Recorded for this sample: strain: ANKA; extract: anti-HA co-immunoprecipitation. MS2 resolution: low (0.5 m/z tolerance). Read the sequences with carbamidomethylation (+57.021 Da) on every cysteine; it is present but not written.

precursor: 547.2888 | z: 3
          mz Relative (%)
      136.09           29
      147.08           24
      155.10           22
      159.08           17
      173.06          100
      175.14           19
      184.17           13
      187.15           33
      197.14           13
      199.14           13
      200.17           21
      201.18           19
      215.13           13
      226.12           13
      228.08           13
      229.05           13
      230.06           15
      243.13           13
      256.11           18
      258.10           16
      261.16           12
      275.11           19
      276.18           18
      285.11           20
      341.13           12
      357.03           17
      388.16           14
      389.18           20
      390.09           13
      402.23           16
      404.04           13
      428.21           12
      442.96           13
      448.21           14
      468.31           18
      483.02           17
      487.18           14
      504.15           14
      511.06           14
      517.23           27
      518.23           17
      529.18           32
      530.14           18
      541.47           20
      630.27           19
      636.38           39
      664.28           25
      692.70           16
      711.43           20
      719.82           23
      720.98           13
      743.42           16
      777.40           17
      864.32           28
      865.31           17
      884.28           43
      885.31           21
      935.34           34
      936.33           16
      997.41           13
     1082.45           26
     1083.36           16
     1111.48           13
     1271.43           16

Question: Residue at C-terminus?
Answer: Lysine, written K.

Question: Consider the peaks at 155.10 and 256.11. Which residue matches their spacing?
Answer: The two peaks differ by 101.01; this matches threonine (T), residue mass 101.05.

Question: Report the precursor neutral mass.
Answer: 1638.845 Da, i.e. (m/z − 1.00728) × 3.

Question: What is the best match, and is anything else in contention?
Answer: GPTICNLGYFKLEK [almost certain]

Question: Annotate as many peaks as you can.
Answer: 147.08 -> y1, 389.18 -> y3, 517.23 -> y4, 664.28 -> y5, 884.28 -> y7, 442.96 -> y7++, 997.41 -> y8, 1111.48 -> y9, 636.38 -> y10++, 692.70 -> y11++, 743.42 -> y12++, 155.10 -> b2, 256.11 -> b3, 529.18 -> b5, 258.10 -> y2-H2O, 228.08 -> a3, 341.13 -> a4, 541.47 -> precursor-H2O+++, 136.09 -> immonium Y, 885.31 -> y7 13C

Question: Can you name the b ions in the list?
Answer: b2, b3 and b5.